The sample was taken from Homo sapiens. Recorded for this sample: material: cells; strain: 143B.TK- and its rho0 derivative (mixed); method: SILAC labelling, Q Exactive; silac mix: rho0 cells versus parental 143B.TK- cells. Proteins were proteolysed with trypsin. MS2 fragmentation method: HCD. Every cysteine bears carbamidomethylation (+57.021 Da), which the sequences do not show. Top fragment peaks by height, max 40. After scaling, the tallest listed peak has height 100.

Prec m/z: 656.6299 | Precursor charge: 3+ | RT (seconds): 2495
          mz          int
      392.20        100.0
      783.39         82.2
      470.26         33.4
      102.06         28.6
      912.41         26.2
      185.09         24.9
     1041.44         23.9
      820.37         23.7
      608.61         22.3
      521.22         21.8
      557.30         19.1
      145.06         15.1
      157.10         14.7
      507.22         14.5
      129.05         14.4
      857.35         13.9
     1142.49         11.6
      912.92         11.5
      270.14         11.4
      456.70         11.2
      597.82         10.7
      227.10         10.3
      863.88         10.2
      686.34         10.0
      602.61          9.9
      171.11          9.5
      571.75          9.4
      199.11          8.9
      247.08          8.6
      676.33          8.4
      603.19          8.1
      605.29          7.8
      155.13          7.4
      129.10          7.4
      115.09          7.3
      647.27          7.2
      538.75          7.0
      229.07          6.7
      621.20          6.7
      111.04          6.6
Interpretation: (+43.01)-TPSPKEEDEEPESPPEK
Assignment confidence: 90%
Modified residues: carbamylation on the N-terminus
Elemental formula: C82H126N20O36
Error: +1.8 ppm
Bonds covered: 7 of 16
Taxon: Homo sapiens
Order not shown by the fragments: P4-E10, P14-K17
Matched peaks: 470.26: y4, 557.30: y5 +S, 686.34: y6 +E, 783.39: y7 +P, 392.20: y7++, 820.37: y14++, 863.88: y15++ +S, 912.41: y16++ +P, 608.61: y16+++, 145.06: b1 +(+43.01)-T, 129.10: y1-H2O, 270.14: y5-H2O++, 157.10: internal-PS-CO, 185.09: internal-PS, 199.11: internal-EP-CO, 227.10: internal-EP, 102.06: immonium E